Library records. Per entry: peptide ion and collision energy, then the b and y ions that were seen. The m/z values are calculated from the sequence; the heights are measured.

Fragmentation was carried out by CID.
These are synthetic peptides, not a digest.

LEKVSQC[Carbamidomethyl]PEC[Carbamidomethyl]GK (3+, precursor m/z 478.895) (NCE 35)
147.113	1	y_1
186.118	1	b_3^2
204.134	1	y_2
243.134	16	b_2
279.168	1	b_5^2
295.634	16	y_5^2
343.198	6	b_6^2
364.165	6	y_3
371.229	2	b_3
375.649	10	y_6^2
423.213	23	b_7^2
439.678	3	y_7^2
470.297	3	b_4
483.194	1	y_8^2
493.208	3	y_4
532.729	5	y_9^2
536.261	1	b_9^2
557.329	3	b_5
590.260	100	y_5
596.776	91	y_10^2
616.276	1	b_10^2
644.787	1	b_11^2
661.297	42	y_11^2
685.388	9	b_6
750.291	13	y_6
845.419	6	b_7
878.349	1	y_7
942.471	1	b_8
965.382	1	y_8
1064.450	1	y_9
1071.514	1	b_9

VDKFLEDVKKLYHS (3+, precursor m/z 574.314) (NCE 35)
172.102	1	b_3^2
203.590	1	y_3^2
215.103	3	b_2
243.109	3	y_2
260.132	1	y_4^2
302.179	1	b_5^2
324.179	2	y_5^2
343.198	3	b_3
366.700	1	b_6^2
388.227	9	y_6^2
406.172	4	y_3
424.213	1	b_7^2
437.761	100	y_7^2
490.266	8	b_4
495.274	19	y_8^2
519.256	7	y_4
537.795	3	b_9^2
559.796	5	y_9^2
601.843	3	b_10^2
603.350	4	b_5
616.338	18	y_10^2
647.351	22	y_5
658.385	2	b_11^2
689.872	46	y_11^2
732.393	9	b_6
739.916	7	b_12^2
753.919	26	y_12^2
775.446	6	y_6
808.446	6	b_13^2
811.433	27	y_13^2
847.420	46	b_7
874.515	2	y_7
946.488	6	b_8
989.541	2	y_8
1074.583	1	b_9
1118.584	1	y_9
1202.678	1	b_10
1231.668	1	y_10
1378.737	1	y_11

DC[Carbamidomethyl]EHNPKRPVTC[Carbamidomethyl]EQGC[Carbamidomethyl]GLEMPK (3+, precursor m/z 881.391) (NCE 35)
276.065	1	b_2
309.170	1	y_5^2
375.206	7	y_3
377.135	1	b_6^2
405.107	1	b_3
441.182	1	b_7^2
446.207	1	y_8^2
504.249	3	y_4
510.236	3	y_9^2
519.233	3	b_8^2
542.166	10	b_4
617.293	3	b_10^2
617.333	3	y_5
656.209	29	b_5
667.817	2	b_11^2
674.354	4	y_6
705.297	1	y_12^2
747.832	6	b_12^2
753.262	5	b_6
803.357	9	y_14^2
812.354	10	b_13^2
834.385	5	y_7
891.406	8	y_8
904.894	4	b_15^2
945.455	3	y_16^2
984.909	5	b_16^2
993.982	100	y_17^2
1013.420	12	b_17^2
1019.465	5	y_9
1037.458	7	b_8
1051.003	35	y_18^2
1069.962	7	b_18^2
1119.532	16	y_19^2
1134.483	52	b_19^2
1134.511	52	b_9
1148.507	5	y_10
1184.054	8	y_20^2
1200.003	90	b_20^2
1233.579	2	b_10
1264.069	1	y_21^2
1308.538	3	y_11
1334.627	1	b_11
1409.586	4	y_12
1494.658	1	b_12
1508.654	1	y_13
1605.707	5	y_14
1623.700	1	b_13
1751.759	1	b_14
1761.808	1	y_15
1808.780	1	b_15
1889.903	1	y_16
1986.956	1	y_17